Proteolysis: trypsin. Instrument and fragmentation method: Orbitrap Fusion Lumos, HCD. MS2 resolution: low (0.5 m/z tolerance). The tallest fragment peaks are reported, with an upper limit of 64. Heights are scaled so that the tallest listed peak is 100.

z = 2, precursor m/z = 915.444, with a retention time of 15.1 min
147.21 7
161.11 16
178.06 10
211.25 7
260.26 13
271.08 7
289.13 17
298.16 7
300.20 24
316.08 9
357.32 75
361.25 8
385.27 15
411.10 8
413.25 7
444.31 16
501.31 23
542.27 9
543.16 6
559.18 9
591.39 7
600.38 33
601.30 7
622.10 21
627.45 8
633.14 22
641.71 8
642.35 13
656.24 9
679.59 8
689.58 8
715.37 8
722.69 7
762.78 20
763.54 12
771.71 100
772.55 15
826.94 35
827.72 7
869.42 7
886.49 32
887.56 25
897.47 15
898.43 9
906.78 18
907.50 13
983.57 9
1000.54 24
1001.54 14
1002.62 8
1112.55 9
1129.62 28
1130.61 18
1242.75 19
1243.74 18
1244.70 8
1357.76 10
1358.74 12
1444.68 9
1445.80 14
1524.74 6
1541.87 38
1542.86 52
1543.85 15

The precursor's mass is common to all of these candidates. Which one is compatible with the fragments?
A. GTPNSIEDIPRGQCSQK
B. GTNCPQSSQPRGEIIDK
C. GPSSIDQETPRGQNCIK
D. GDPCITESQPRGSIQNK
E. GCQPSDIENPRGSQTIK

Choose E, GCQPSDIENPRGSQTIK.

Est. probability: 0.99
Labelled peaks:
| m/z | ion |
|---|---|
| 147.21 | y1 |
| 161.11 | b2 |
| 260.26 | y2 |
| 271.08 | b3-H2O |
| 289.13 | b3 |
| 361.25 | y3 |
| 622.10 | y11++ |
| 679.59 | y12++ |
| 771.71 | y14++ |
| 869.42 | y8-NH3 |
| 886.49 | y8 |
| 906.78 | precursor-H2O++ |
| 983.57 | y9-NH3 |
| 1000.54 | y9 |
| 1001.54 | y9 isotope |
| 1112.55 | y10-NH3 |
| 1129.62 | y10 |
| 1130.61 | y10 isotope |
| 1242.75 | y11 |
| 1243.74 | y11 isotope |
| 1357.76 | y12 |
| 1444.68 | y13 |
| 1524.74 | y14-NH3 |
| 1541.87 | y14 |